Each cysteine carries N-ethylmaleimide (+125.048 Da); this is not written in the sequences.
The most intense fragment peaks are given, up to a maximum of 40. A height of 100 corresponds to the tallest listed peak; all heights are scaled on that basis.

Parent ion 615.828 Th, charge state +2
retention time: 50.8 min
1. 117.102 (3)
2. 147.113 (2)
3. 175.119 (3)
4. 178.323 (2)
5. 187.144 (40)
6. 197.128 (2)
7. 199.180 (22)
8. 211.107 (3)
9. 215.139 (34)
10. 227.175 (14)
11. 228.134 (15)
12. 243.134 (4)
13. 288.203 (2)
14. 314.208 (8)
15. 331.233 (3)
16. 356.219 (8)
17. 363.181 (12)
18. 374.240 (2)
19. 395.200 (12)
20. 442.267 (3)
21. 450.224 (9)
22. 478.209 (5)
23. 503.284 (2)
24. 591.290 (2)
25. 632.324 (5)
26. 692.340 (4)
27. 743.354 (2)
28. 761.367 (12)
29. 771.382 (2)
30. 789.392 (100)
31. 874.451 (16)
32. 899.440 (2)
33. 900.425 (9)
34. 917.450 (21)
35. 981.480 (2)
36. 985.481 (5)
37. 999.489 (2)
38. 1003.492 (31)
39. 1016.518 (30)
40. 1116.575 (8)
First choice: TIVQPTIDGMR
Probability correct: 99%
Modified residues: none
Elemental formula: C52H91N15O17S
Share of listed intensity explained: 68%
Bonds covered: 8 of 10
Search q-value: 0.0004
Fragment ions: y1 +R = 175.119 | y3 +GM = 363.181 | y4 +D = 478.209 | y5 +I = 591.290 | y6 +T = 692.340 | y7 +P = 789.392 | y7 2+ = 395.200 | y8 +Q = 917.450 | y9 +V = 1016.518 | b2 +TI = 215.139 | b3 +V = 314.208 | b4 +Q = 442.267 | y7-H2O = 771.382 | y8-H2O = 899.440 | y8-NH3 = 900.425 | y8-H2O 2+ = 450.224 | y9-NH3 = 999.489 | b2-H2O = 197.128 | a2 = 187.144 | internal-VQ = 228.134
Looks chimeric with: ILEIEEEQVK (2+), giving y1 = 147.113 | b2 = 227.175 | b3 = 356.219 | y3 = 374.240 | y4 = 503.284 | y5 = 632.324 | y6 = 761.367 | y7 = 874.451 | y8 = 1003.492 | y9 = 1116.575

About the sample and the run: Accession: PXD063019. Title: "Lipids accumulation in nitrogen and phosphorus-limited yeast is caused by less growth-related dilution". The study's record names Yarrowia lipolytica and Rhodotorula toruloides. Protease used: trypsin. Fragmentation method: HCD.